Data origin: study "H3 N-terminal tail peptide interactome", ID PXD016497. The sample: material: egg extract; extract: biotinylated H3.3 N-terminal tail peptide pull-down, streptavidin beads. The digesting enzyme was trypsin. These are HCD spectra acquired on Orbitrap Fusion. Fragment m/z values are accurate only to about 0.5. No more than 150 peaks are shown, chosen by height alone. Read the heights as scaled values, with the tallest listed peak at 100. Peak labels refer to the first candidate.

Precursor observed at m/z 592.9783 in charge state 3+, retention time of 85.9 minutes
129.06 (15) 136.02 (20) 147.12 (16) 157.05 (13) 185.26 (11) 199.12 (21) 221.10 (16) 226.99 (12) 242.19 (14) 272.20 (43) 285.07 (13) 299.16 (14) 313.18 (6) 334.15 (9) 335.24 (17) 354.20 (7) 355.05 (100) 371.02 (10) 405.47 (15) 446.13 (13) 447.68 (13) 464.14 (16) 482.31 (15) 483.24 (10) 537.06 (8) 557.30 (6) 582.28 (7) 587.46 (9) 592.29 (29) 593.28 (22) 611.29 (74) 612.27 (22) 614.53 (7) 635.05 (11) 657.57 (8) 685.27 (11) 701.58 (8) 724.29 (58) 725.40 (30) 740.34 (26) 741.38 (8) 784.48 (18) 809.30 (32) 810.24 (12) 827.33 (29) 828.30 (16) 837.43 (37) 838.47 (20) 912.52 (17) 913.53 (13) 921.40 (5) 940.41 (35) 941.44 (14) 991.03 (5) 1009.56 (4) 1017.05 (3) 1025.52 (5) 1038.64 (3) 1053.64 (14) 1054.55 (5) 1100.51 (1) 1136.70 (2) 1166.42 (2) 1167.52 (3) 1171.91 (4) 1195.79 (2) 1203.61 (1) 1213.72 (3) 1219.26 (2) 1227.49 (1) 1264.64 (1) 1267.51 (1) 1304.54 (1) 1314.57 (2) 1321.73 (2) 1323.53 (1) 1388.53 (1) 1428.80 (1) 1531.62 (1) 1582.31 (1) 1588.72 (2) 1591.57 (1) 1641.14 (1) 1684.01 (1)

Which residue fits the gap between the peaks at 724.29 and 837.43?
Delta = 113.14; match: leucine or isoleucine (L/I) (residue mass 113.08).

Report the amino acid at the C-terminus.
Lysine, symbol K.

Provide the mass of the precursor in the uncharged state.
Result 1775.913 Da; calc: (m/z − 1.00728) × 3.

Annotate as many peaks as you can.
y1-H2O (129.06), y1 (147.12), b3++ (185.26), b2 (272.20), y3 (335.24), b6++ (371.02), y4-H2O (446.13), y4 (464.14), b4 (482.31), y5 or b5 (611.29), b11++ (657.57), y6 (724.29), y6 13C (725.40), b6 (740.34), b7-H2O (809.30), b7-H2O 13C (810.24), b7 (827.33), b7 13C (828.30), y7 (837.43), y7 13C (838.47), b8 (940.41), b8 13C (941.44), a9 (1025.52), b9 (1053.64), b9 13C (1054.55)

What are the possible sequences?
DRPIEESLLLFEGMK [very strong]

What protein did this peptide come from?
Glutamine--tRNA ligase (qars1.L, A0A1L8GQ05), residues 374 to 388; number of other genes with the same peptide: 1.

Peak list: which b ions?
b2, b3, b4, b6, b7, b8, b9 and b11.